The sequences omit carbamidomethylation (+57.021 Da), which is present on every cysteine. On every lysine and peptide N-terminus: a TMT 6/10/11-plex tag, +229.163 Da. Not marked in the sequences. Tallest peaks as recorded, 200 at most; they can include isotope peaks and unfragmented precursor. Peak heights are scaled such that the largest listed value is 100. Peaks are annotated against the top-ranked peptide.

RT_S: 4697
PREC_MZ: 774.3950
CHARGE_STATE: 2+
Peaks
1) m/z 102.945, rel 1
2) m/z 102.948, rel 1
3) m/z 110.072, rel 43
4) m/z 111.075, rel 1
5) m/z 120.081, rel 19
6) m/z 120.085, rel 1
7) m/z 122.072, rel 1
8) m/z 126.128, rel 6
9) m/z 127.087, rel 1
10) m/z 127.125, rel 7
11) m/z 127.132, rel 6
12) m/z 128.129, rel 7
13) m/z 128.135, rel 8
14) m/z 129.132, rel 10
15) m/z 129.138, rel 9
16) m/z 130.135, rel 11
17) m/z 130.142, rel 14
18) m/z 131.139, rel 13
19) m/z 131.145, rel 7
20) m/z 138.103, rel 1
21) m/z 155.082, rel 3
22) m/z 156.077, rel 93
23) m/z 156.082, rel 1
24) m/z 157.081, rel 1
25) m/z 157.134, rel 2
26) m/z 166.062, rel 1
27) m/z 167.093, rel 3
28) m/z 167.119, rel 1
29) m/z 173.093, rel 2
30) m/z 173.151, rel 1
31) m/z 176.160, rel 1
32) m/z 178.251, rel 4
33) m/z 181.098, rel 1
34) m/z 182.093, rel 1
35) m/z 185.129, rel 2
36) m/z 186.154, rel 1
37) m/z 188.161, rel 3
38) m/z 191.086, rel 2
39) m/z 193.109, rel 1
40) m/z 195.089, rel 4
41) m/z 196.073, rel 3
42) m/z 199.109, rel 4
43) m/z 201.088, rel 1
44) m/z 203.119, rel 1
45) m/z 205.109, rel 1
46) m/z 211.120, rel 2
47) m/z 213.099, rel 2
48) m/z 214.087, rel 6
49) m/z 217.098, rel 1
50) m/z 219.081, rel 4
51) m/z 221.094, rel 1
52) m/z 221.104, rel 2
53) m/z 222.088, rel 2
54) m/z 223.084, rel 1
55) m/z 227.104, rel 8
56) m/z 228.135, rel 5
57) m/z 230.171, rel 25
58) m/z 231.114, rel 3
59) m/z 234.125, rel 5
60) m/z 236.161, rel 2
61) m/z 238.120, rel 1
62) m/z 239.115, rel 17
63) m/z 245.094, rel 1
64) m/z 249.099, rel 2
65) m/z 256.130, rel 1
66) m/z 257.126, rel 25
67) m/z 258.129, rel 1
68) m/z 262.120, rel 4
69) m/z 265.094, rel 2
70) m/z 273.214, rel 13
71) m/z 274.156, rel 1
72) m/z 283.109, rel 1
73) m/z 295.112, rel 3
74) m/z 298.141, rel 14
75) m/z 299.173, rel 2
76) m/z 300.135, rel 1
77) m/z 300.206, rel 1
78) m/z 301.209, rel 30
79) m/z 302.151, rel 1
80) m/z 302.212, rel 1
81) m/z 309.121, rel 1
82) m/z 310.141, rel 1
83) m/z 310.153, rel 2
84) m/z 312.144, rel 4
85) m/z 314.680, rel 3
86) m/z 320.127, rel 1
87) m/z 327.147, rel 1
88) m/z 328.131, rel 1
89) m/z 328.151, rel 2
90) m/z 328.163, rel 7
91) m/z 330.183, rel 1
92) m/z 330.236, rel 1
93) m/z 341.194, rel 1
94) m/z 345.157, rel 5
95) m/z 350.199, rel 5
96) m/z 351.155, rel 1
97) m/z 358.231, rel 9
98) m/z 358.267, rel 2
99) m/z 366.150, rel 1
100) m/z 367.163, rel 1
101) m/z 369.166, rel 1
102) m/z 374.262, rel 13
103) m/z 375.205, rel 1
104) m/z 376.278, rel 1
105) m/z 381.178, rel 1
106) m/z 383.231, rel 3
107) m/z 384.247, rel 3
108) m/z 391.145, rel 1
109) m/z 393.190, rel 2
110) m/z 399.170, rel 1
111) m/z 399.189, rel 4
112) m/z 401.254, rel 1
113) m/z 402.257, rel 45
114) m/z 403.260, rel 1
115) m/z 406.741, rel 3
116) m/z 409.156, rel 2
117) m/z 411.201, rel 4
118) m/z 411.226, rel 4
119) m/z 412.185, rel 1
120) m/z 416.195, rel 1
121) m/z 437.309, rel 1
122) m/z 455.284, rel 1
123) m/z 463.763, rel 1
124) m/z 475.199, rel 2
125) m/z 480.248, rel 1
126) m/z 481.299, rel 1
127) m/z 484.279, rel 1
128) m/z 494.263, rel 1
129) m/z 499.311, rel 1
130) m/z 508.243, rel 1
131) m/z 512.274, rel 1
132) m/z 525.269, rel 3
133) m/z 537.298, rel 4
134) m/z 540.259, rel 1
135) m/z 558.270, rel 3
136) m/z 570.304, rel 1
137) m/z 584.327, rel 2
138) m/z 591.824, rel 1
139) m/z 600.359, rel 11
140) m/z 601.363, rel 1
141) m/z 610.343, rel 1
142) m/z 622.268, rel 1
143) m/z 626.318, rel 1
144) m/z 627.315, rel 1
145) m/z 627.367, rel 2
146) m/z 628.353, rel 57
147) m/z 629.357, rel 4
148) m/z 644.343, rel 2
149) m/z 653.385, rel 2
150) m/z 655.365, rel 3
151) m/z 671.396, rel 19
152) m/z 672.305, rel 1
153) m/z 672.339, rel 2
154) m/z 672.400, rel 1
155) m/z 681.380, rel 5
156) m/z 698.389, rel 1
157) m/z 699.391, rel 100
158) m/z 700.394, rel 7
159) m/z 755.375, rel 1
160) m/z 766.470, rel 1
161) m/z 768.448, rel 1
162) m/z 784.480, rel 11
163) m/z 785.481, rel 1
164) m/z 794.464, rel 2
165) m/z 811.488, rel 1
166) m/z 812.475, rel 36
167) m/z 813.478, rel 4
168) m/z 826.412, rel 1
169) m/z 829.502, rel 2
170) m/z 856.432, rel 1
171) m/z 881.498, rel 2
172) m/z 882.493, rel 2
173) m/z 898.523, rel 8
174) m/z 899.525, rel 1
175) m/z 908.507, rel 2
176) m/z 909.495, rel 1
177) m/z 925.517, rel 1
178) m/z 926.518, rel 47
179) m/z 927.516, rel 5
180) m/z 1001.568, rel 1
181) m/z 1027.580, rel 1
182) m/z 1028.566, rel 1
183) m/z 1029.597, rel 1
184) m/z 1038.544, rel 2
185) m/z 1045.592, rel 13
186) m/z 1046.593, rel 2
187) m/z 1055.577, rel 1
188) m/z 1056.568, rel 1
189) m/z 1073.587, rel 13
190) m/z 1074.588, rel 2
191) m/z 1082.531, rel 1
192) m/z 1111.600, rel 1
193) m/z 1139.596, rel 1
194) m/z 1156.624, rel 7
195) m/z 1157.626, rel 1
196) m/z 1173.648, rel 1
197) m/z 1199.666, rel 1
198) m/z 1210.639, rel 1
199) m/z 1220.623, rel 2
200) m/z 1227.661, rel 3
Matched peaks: y_1 +H at 156.08, y_2 +T at 257.13, y_3 +A at 328.16, y_4 +M[Oxidation] at 475.20, y_5 +F at 622.27, b_1 +A at 301.21, b_2 +T at 402.26, b_3 +P at 499.31, b_4 +E at 628.35, b_5 +A at 699.39, b_6 +I at 812.48, b_7 +N at 926.52, b_8 +F at 1073.59, b_9 +M[Oxidation] at 1220.62, y_2-H2O at 239.12, y_3-H2O at 310.15, y_4-CH4SO at 411.20, y_5-CH4SO at 558.27, y_7-H2O 2+ at 416.20, y_8-CH4SO at 856.43, y_10-CH4SO at 1082.53, b_2-H2O at 384.25, b_3-H2O at 481.30, b_4-H2O at 610.34, b_5-H2O at 681.38, b_6-H2O at 794.46, b_7-H2O at 908.51, b_7-NH3 at 909.50, b_8-H2O at 1055.58, b_9-CH4SO at 1156.62, b_10-CH4SO at 1227.66, a_1 at 273.21, a_2 at 374.26, a_4 at 600.36, a_5 at 671.40, a_6 at 784.48, a_7 at 898.52, a_8 at 1045.59, int. AT-H2O at 155.08, int. AI-CO at 157.13, int. AT at 173.09, int. TP-H2O at 181.10, int. AI at 185.13, int. M[Oxidation]A-CO at 191.09, int. TP at 199.11, int. EA at 201.09, int. M[Oxidation]A at 219.08, int. PE at 227.10, int. IN at 228.14, int. NF-CO at 234.13, int. NF at 262.12, int. FM[Oxidation] at 295.11, int. PEA at 298.14, int. AIN at 299.17, int. TPE-H2O at 310.14, int. M[Oxidation]AT at 320.13, int. TPE at 328.15, int. FM[Oxidation]A at 366.15, int. INF at 375.21, int. TPEA at 399.19, int. NFM[Oxidation] at 409.16, int. PEAI at 411.23, int. PEAIN at 525.27, int. PEAINF at 672.34, imm. H at 110.07, imm. F at 120.08, cleaved tag at 230.17, tag reporter at 126.13, tag reporter at 127.13, tag reporter at 127.13, tag reporter at 128.13, tag reporter at 128.14, tag reporter at 129.13, tag reporter at 129.14, tag reporter at 130.14, tag reporter at 130.14, tag reporter at 131.14, tag reporter at 131.15, imm. H isotope at 111.08, y_1 isotope at 157.08, y_2 isotope at 258.13, b_1 isotope at 302.21, b_2 isotope at 403.26, a_4 isotope at 601.36, b_4 isotope at 629.36, a_5 isotope at 672.40, b_5 isotope at 700.39, a_6 isotope at 785.48, b_6 isotope at 813.48, a_7 isotope at 899.53, b_7 isotope at 927.52, a_8 isotope at 1046.59, b_8 isotope at 1074.59, b_9-CH4SO isotope at 1157.63
Proposed peptide: ATPEAINFM[Oxidation]ATH
Confidence in the match: 99%
Lower-ranked matches: n/a
Mods: oxidation on M9; Intensity explained: 84%; Bonds covered: 11 of 11; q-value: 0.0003; Precursor neutral mass: 1546.775 Da; Specificity: one end was not made by the enzyme; Residues whose order the peaks leave open: none

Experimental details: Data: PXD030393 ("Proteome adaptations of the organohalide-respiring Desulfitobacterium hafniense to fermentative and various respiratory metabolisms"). organism=Desulfitobacterium hafniense DCB-2. Conditions of this sample: strain: DCB-2; material: cells; extract: OFF-Gel peptide fraction; fraction: 05. Proteolysis: trypsin. Fragmentation was carried out by HCD, with Orbitrap Fusion Lumos as the instrument.